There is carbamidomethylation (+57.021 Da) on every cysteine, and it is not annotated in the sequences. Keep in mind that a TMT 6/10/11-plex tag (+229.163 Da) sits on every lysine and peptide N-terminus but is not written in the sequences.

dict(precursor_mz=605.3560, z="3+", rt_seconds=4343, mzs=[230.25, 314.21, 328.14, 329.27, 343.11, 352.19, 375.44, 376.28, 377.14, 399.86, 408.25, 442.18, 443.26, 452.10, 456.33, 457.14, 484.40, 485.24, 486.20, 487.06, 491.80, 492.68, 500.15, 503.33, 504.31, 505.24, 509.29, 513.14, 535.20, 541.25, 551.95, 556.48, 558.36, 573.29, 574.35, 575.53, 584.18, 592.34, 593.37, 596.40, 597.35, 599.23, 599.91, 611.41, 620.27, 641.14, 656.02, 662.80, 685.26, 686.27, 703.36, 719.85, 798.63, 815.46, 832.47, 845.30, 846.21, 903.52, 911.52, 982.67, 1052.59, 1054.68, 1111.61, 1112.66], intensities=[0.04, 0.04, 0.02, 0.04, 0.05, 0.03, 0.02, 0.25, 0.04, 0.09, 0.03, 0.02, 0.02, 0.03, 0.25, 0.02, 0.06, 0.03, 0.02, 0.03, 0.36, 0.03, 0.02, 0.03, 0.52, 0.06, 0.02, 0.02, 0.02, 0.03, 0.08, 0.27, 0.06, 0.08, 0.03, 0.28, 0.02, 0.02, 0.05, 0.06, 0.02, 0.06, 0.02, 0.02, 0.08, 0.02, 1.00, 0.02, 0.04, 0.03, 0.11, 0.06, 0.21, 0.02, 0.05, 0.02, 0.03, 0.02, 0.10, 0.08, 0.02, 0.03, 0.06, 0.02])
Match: QQQAILAEQAQK
Conf.: near certain
Close rivals: none close
PTMs: only the fixed ones
Precursor mass error: -0.1 ppm
Share of listed intensity explained: 74%
From protein: DnaJ subfamily C member 2 (PAPYR_7162, A0ABQ8UIU4)
Organism: Paratrimastix pyriformis
Explained peaks: 352.19 -> y4 2+ | 376.28 -> y1 | 377.14 -> y1 M+1 | 399.86 -> b5 2+ | 456.33 -> b6 2+ | 491.80 -> b7 2+ | 504.31 -> y2 | 505.24 -> y2 M+1 | 556.48 -> b8 2+ or y8-H2O 2+ | 558.36 -> y3-NH3 | 575.53 -> y3 | 596.40 -> b3-H2O | 656.02 -> b10 2+ | 703.36 -> y4 | 798.63 -> b5 | 815.46 -> y5-NH3 | 832.47 -> y5 | 903.52 -> y6 | 911.52 -> b6 | 982.67 -> b7 | 1111.61 -> b8 | 1112.66 -> b8 M+1

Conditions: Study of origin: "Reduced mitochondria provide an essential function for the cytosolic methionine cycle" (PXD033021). Source organism: Paratrimastix pyriformis. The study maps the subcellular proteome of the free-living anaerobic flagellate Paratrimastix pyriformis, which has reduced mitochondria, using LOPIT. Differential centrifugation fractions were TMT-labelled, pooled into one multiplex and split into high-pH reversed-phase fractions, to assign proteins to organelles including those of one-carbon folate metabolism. Conditions of this sample: material: cells; tmt channels: differential centrifugation subcellular fractions (LOPIT). For digestion, trypsin was used. Recorded with CID fragmentation (instrument: Orbitrap Fusion). Expect fragment mass errors of up to 0.5 m/z.